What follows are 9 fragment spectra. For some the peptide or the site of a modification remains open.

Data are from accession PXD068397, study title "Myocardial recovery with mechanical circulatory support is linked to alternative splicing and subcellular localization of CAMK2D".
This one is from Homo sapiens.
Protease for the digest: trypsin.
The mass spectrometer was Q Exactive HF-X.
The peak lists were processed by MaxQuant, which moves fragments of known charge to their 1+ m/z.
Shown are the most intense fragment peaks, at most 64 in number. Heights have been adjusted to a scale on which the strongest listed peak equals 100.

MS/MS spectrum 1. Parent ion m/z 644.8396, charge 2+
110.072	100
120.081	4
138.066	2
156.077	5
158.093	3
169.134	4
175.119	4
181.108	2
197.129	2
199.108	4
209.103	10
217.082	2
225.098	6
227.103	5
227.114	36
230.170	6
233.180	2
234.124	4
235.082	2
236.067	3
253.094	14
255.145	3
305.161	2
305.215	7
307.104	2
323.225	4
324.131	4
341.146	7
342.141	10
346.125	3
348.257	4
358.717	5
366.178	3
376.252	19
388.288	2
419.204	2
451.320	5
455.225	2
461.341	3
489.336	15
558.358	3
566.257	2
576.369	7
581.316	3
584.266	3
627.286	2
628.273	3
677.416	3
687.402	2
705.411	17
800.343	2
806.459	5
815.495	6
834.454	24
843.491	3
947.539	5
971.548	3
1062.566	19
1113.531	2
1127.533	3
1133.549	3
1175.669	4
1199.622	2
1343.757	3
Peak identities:
- 110.072: imm(H)
- 227.114: y2
- 834.454: b5
- 376.252: b1
- 1062.566: b7
- 705.411: b4
- 489.336: b2
- 253.094: int(DH)
- 209.103: y2-18
- 342.141: y3
- 576.369: b3
- 305.215: whole tag
- 225.098: int(DH-28)
- 806.459: a5
- 947.539: b6
- 348.257: a1
- 324.131: y3-18
- 558.358: b3-18
- 677.416: a4
- 584.266: y5
- 346.125: int(SEE)
- 366.178: int(LDH)
- 461.341: a2
- 800.343: y7
- 217.082: int(SE)
- 687.402: b4-18
- 455.225: y4
- 566.257: y5-18
- 1199.622: b8
Best candidate: [TMTpro]-AISEELDHA
P(correct): 0.99
Close rivals: none in contention
Modified residues: a TMTpro tag on the N-terminus; Monoisotopic mass: 1287.6631 Da; Mass error: +1.2 ppm

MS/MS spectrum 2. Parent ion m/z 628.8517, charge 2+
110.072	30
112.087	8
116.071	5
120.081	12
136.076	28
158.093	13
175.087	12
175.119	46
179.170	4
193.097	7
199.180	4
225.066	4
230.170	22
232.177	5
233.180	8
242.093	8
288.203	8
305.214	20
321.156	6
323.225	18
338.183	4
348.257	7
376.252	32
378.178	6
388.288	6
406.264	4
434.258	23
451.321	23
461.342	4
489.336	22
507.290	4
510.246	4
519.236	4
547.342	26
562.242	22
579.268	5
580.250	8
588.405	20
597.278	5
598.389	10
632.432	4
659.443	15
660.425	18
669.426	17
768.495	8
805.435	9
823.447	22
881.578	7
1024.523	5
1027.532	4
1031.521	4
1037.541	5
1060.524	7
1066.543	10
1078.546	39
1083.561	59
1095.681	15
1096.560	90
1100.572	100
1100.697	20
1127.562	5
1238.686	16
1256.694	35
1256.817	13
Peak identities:
- 175.119: y1
- 1256.694: parent
- 136.076: imm(Y)
- 547.342: b2
- 434.258: b1
- 823.447: y6
- 305.214: whole tag
- 660.425: b3
- 158.093: y1-17
- 580.250: y4-17
- 112.087: imm(R-17)
- 321.156: y2-17
- 378.178: y3-17
- 579.268: y4-18
- 597.278: y4
- 406.264: a1
- 338.183: y2
- 632.432: a3
Best candidate: [TMTpro]-ELLW[Oxidation]GYR
P(correct): 0.35
Close rivals: [TMTpro]-EILW[Oxidation]GYR (0.35); something unlisted (0.30)
The I/L forms fit the peaks equally well.

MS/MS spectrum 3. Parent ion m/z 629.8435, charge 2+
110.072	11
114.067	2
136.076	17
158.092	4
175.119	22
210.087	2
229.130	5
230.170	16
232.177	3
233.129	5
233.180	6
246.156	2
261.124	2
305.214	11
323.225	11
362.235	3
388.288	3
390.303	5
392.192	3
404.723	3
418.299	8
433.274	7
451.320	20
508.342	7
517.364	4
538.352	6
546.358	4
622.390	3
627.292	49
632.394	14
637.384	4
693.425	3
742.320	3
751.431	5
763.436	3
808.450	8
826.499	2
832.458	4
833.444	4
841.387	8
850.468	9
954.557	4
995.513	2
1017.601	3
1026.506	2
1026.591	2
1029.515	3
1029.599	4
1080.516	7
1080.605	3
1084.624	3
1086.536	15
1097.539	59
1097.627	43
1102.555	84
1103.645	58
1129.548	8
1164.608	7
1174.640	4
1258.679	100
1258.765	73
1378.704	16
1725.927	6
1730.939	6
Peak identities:
- 1258.679: parent
- 627.292: y5
- 175.119: y1
- 136.076: imm(Y)
- 632.394: b3
- 305.214: whole tag
- 850.468: b5
- 418.299: b1
- 841.387: y7
- 229.130: y2-17
- 390.303: a1
- 832.458: b5-18
- 517.364: b2
- 158.092: y1-17
- 763.436: b4
- 392.192: y3-17
- 742.320: y6
- 246.156: y2
- 995.513: b6-18
Best candidate: [TMTpro]-IVDMSYAR
P(correct): 0.99
Close rivals: none in contention
Modified residues: a TMTpro tag on the N-terminus; Monoisotopic mass: 1257.6712 Da; Mass error: +1.0 ppm

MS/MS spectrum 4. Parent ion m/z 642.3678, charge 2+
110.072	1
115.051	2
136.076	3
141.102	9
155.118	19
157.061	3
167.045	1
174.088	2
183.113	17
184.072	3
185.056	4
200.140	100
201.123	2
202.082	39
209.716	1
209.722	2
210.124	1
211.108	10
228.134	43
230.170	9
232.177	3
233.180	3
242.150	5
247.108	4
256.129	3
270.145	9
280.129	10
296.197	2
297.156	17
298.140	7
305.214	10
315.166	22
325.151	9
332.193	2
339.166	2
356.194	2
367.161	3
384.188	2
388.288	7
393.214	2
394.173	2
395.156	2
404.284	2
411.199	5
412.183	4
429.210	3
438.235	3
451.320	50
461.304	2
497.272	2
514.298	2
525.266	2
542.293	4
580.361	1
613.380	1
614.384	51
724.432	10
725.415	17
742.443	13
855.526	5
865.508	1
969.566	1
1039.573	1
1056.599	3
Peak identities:
- 200.140: a2
- 614.384: y2
- 451.320: y1
- 228.134: b2
- 202.082: int(SN)
- 315.166: b3
- 183.113: int(IS-18)
- 297.156: b3-18
- 725.415: y3-17
- 742.443: y3
- 724.432: y3-18
- 211.108: b2-17
- 305.214: whole tag
- 298.140: b3-17
- 855.526: y4
- 242.150: int(LQ)
- 411.199: b4-18
- 412.183: b4-17
- 542.293: b5
- 429.210: b4
- 184.072: int(SN-18)
- 136.076: imm(Y)
- 1056.599: y6
- 356.194: int(NLQ)
- 174.088: int(SN-28)
- 525.266: b5-17
- 201.123: int(IS)
- 514.298: a5
- 210.124: b2-18
- 1039.573: y6-17
- 969.566: y5
Best candidate: NISNLQYK[TMTpro]
P(correct): 0.99
Close rivals: none in contention
Modified residues: a TMTpro tag on K8; Monoisotopic mass: 1282.7206 Da; Mass error: +0.4 ppm

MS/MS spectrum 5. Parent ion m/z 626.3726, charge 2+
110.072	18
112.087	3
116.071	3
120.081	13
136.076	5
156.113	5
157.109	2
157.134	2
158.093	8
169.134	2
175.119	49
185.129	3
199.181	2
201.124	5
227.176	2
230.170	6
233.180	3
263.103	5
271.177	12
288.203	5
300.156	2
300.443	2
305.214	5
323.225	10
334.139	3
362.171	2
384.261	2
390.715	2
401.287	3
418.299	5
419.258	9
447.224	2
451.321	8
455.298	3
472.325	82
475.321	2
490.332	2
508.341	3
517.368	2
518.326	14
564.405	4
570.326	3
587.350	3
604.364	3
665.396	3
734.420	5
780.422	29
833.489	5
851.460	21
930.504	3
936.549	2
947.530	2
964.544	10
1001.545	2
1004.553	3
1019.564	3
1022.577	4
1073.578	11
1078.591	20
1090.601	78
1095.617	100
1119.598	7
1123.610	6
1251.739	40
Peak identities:
- 472.325: y4
- 175.119: y1
- 1251.739: parent
- 780.422: b4
- 851.460: b5
- 518.326: b2
- 120.081: imm(F)
- 271.177: y2-17
- 964.544: b6
- 419.258: b1
- 158.093: y1-17
- 288.203: y2
- 305.214: whole tag
- 263.103: int(FN[Deamidated])
- 734.420: y6
- 833.489: y7
- 587.350: y5
- 185.129: int(AL)
- 665.396: b3
- 112.087: imm(R-17)
- 570.326: y5-17
- 401.287: y3
- 334.139: int(FN[Deamidated]A)
- 455.298: y4-17
- 199.181: int(LI-28)
- 490.332: a2
- 157.109: y1-18
- 362.171: int(VFN[Deamidated])
- 447.224: int(FN[Deamidated]AL)
- 227.176: int(LI)
- 384.261: y3-17
- 157.134: int(AL-28)
- 936.549: a6
- 300.156: int(N[Deamidated]AL)
Best candidate: [TMTpro]-NVFN[Deamidated]ALIR
P(correct): 0.99
Close rivals: none in contention
Modified residues: a TMTpro tag on the N-terminus and deamidation on N4; Monoisotopic mass: 1250.7308 Da; Mass error: -0.1 ppm

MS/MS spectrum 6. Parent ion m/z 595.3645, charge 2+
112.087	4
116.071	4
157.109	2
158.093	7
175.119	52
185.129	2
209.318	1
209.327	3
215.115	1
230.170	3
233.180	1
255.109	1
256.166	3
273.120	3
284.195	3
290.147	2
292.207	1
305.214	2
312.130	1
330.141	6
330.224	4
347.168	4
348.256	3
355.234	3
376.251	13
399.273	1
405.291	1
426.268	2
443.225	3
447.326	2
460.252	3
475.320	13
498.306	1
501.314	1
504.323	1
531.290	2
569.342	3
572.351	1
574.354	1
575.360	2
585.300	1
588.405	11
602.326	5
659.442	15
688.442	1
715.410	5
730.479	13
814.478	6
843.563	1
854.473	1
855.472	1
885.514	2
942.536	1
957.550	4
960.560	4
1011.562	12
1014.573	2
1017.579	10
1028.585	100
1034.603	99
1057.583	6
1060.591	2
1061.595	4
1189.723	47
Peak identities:
- 175.119: y1
- 1189.723: parent
- 659.442: b4
- 475.320: b2
- 730.479: b5
- 376.251: b1
- 588.405: b3
- 158.093: y1-17
- 814.478: y8
- 330.141: y3-17
- 602.326: y6
- 715.410: y7
- 347.168: y3
- 112.087: imm(R-17)
- 256.166: int(IAA)
- 460.252: y4
- 348.256: a1
- 284.195: int(VIA)
- 443.225: y4-17
- 273.120: y2-17
- 355.234: int(VIAA)
- 305.214: whole tag
- 531.290: y5
- 157.109: y1-18
- 290.147: y2
- 447.326: a2
- 843.563: b6
- 585.300: y6-17
Best candidate: [TMTpro]-AVIAAIGDR
P(correct): 0.99
Close rivals: none in contention
Modified residues: a TMTpro tag on the N-terminus; Monoisotopic mass: 1188.7151 Da; Mass error: -0.6 ppm

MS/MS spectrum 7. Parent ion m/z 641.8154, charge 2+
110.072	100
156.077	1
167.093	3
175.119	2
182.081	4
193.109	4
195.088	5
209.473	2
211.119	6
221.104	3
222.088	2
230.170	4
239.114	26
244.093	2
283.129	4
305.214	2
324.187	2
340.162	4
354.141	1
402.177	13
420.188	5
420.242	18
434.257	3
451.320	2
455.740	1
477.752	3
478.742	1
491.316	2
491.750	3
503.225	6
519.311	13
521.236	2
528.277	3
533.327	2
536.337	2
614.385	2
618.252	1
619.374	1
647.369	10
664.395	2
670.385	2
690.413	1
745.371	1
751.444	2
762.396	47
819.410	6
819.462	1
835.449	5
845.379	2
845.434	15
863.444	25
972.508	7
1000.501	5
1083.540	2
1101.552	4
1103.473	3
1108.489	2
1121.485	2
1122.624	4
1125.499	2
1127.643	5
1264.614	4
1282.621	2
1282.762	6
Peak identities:
- 110.072: imm(H)
- 762.396: b4
- 239.114: int(TH)
- 863.444: b5
- 420.242: b1
- 845.434: b5-18
- 519.311: b2
- 402.177: y3-18
- 647.369: b3
- 972.508: a6
- 211.119: int(TH-28)
- 503.225: y4-18
- 420.188: y3
- 1000.501: b6
- 835.449: a5
- 340.162: int(THT)
- 283.129: y2
- 1101.552: b7
- 182.081: y1
- 491.750: b6-18^2+
- 221.104: int(TH-18)
- 1083.540: b7-18
- 305.214: whole tag
- 244.093: int(QD)
- 845.379: y7-18
- 521.236: y4
- 491.316: a2
- 1282.621: parent
- 619.374: a3
- 745.371: b4-17
- 354.141: int(DTH)
- 618.252: y5-18
Best candidate: [TMTpro]-DVQDTHTY
P(correct): 0.99
Close rivals: none in contention
Modified residues: a TMTpro tag on the N-terminus; Monoisotopic mass: 1281.6162 Da; Mass error: +0.0 ppm

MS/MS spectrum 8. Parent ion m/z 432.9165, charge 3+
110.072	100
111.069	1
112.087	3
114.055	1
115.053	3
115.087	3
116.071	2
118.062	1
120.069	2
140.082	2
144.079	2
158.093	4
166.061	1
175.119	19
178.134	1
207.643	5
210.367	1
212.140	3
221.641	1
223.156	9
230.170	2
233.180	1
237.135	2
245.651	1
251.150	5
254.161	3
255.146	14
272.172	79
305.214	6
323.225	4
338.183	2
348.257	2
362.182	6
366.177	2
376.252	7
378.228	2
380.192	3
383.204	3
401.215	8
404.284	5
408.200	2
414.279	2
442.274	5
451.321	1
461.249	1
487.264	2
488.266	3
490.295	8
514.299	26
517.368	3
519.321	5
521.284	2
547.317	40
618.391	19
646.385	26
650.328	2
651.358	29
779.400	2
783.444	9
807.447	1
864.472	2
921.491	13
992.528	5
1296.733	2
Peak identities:
- 110.072: imm(H)
- 272.172: y2
- 547.317: b4
- 651.358: y5
- 514.299: y4
- 646.385: b5
- 618.391: a5
- 175.119: y1
- 255.146: y2-17
- 921.491: y9
- 783.444: b6
- 223.156: int(HI-28)
- 401.215: y3
- 490.295: b3
- 376.252: b1
- 305.214: whole tag
- 362.182: int(HIE-18)
- 251.150: int(HI)
- 519.321: a4
- 158.093: y1-17
- 112.087: imm(R-17)
- 380.192: int(HIE)
- 254.161: y2-18
- 383.204: y3-18
- 1296.733: parent
- 864.472: y8
- 237.135: int(VH)
- 348.257: a1
- 461.249: y9^2+
- 807.447: y7
Best candidate: [TMTpro]-AGGGVHIEPR
P(correct): 0.99
Close rivals: none in contention
Modified residues: a TMTpro tag on the N-terminus; Monoisotopic mass: 1295.7271 Da; Mass error: +0.5 ppm

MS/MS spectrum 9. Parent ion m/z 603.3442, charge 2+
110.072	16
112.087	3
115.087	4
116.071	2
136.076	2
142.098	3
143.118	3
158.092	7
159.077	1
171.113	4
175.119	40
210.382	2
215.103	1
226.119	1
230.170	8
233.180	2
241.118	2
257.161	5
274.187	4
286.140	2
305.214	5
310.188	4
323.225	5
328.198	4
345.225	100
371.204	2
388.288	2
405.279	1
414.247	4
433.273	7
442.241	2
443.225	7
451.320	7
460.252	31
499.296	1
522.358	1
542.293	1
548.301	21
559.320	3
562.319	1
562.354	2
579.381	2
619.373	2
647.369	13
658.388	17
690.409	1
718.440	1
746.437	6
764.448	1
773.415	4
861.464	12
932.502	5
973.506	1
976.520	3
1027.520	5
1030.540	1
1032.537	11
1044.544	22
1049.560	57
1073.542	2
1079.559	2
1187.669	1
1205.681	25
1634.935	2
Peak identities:
- 345.225: y3
- 175.119: y1
- 460.252: y4
- 1205.681: parent
- 548.301: b2
- 658.388: y6
- 647.369: b3
- 861.464: b5
- 158.092: y1-17
- 443.225: y4-17
- 433.273: b1
- 746.437: b4
- 305.214: whole tag
- 257.161: y2-17
- 932.502: b6
- 171.113: int(AV)
- 328.198: y3-17
- 773.415: y7
- 274.187: y2
- 143.118: int(AV-28)
- 559.320: y5
- 112.087: imm(R-17)
- 442.241: y4-18
- 286.140: int(VN[Deamidated]A)
- 619.373: a3
- 215.103: int(DV)
- 542.293: y5-17
- 405.279: a1
- 718.440: a4
Best candidate: [TMTpro]-QDVVN[Deamidated]AVR
P(correct): 0.99
Close rivals: none in contention
Modified residues: a TMTpro tag on the N-terminus and deamidation on N5; Monoisotopic mass: 1204.6736 Da; Mass error: +0.2 ppm